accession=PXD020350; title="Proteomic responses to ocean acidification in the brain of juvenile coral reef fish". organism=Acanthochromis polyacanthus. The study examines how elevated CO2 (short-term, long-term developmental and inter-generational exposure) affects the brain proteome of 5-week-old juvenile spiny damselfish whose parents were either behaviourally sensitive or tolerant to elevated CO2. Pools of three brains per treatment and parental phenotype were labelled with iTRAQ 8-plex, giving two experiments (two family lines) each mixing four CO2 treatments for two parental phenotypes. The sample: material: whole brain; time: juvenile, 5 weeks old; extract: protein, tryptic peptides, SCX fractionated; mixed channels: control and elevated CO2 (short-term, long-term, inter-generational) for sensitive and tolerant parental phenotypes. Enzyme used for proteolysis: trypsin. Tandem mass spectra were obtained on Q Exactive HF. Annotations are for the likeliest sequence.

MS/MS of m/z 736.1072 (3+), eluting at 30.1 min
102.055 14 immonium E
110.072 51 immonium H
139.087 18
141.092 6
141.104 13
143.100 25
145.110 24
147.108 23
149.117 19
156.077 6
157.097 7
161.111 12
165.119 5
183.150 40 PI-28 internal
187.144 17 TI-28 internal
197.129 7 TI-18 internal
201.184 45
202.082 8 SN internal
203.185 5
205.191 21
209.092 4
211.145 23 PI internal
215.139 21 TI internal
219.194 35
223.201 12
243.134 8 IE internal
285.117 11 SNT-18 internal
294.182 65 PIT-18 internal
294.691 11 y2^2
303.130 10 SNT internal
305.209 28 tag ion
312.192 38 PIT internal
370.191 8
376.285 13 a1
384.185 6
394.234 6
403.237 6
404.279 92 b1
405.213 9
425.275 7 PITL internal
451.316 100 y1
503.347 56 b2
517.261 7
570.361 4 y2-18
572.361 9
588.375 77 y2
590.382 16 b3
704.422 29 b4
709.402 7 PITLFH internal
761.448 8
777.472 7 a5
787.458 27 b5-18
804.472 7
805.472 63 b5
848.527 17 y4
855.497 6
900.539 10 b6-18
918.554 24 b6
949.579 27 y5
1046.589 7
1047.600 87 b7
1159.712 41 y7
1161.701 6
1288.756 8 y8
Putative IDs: {"[iTRAQ8plex]-VVSNTIEPITLFHK[iTRAQ8plex]": "high"}
Modifications: an iTRAQ 8-plex tag on the N-terminus and an iTRAQ 8-plex tag on K14
Molecular formula: C88[13C]14H168N24[15N]2O27
Precursor error: +0.7 ppm
Explained intensity: 74%
Cleavages seen: 11 of 13
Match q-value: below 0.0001
Observed mass: 2205.300 Da